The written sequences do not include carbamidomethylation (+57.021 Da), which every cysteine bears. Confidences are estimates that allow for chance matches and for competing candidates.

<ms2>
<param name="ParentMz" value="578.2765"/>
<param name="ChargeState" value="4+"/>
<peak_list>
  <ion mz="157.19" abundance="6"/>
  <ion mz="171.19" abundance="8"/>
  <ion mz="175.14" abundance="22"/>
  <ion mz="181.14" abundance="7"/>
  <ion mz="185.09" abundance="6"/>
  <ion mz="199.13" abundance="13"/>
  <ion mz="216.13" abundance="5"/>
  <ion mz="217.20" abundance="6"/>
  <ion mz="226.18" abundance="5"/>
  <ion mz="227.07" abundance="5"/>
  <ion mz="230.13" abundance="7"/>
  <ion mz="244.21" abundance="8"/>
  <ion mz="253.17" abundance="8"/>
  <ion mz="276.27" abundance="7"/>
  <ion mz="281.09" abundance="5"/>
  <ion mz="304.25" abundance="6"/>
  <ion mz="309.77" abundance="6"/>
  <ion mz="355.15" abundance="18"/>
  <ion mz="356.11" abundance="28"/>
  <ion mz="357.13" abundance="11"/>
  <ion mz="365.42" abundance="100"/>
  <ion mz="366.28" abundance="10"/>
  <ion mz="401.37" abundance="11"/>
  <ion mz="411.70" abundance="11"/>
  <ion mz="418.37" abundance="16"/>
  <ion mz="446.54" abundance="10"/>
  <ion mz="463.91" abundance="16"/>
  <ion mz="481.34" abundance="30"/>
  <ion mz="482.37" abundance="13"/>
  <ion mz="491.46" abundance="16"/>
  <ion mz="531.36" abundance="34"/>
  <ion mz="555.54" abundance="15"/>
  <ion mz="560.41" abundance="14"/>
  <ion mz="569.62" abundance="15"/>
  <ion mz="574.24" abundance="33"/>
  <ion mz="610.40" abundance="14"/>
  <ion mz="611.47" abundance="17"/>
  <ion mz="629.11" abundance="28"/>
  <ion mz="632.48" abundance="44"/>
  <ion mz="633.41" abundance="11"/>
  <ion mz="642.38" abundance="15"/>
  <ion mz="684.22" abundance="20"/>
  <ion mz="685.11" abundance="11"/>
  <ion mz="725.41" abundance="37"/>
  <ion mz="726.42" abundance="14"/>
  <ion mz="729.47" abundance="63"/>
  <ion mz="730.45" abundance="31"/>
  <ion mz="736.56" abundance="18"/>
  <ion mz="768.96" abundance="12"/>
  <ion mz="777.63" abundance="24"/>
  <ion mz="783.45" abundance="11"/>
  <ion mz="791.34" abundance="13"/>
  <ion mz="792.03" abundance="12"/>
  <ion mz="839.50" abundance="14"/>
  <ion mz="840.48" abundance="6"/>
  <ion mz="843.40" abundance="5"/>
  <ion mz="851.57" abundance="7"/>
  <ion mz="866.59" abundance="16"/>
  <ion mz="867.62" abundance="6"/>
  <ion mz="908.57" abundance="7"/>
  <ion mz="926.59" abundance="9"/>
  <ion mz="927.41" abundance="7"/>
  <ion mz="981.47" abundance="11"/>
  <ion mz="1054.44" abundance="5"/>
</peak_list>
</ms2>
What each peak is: 175.14 = y1, 304.25 = y2, 418.37 = y3, 531.36 = y4, 632.48 = y5, 729.47 = y6, 365.42 = y6^2+, 866.59 = y7, 981.47 = y8, 555.54 = y9^2+, 629.11 = y10^2+, 736.56 = y12^2+, 481.34 = b4, 610.40 = b5, 725.41 = b6, 839.50 = b7, 926.59 = b8, 463.91 = b8^2+, 1054.44 = b9, 791.34 = b13^2+, 157.19 = y1-H2O, 253.17 = b2-NH3, 908.57 = b8-H2O, 491.46 = y8^2+ or y12^3+, 574.24 = p-H2O^4+, 482.37 = b4 iso1, 633.41 = y5 iso1, 726.42 = b6 iso1, 730.45 = y6 iso1, 840.48 = b7 iso1, 867.62 = y7 iso1, 927.41 = b8 iso1
Best match: RINN[Ammonia-loss]EDNSQFKDHPTLNER [weak, 40%]; or RIN[Ammonia-loss]NEDNSQFKDHPTLNER [very weak, 30%]
Neutral mass: 2309.077 Da

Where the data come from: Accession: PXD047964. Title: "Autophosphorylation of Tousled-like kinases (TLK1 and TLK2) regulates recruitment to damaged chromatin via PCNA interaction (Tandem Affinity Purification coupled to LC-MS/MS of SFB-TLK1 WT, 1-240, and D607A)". This sample is of Homo sapiens origin. Sample details: strain: HEK293T; material: cells; treatment: tandem affinity purification with SFB-TLK1 bait; extract: streptavidin and S-protein affinity purified complexes. Digest: trypsin. Analysis was carried out on Orbitrap Fusion Lumos. MS2 resolution: low (0.5 m/z tolerance).